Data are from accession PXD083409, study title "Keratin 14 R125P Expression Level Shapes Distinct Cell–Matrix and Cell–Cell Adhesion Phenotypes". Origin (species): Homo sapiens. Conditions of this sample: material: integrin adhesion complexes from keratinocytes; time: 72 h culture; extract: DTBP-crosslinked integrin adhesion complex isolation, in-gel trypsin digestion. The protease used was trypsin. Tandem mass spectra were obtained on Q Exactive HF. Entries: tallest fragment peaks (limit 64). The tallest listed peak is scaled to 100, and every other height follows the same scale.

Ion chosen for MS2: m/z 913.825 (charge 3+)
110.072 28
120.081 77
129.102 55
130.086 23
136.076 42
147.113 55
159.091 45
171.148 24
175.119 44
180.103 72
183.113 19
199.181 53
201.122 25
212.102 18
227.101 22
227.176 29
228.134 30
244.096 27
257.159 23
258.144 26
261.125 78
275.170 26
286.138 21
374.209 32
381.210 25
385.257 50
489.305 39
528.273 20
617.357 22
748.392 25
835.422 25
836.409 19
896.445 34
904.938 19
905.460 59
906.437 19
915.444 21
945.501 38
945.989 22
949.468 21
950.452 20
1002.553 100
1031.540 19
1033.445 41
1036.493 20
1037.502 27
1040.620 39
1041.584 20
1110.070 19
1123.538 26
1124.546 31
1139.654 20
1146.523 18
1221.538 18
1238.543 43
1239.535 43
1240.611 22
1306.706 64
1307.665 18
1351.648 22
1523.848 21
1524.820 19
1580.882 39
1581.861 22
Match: IM[Oxidation]LFTGGPPTQGPGMVVGDELKIPIR
Confidence in the match: 90%
Monoisotopic mass: 2738.4499 Da
Protein: Protein transport protein Sec23B (SEC23B, Q15437)
Organism: Homo sapiens
Neutral mass: 2738.453 Da
Stretches of unproven order: I1-M2, F4-G7, P8-T10, P13-V17, G18-I23, P24-I25
Peak labels:
mz,ion
175.12,y1
385.26,y3
1040.62,y9
1523.85,y14
1580.88,y15
1002.55,y19++
261.13,b2
374.21,b3
1031.54,b10
945.50,y18-NH3++
212.10,int(GGP)
120.08,imm(F)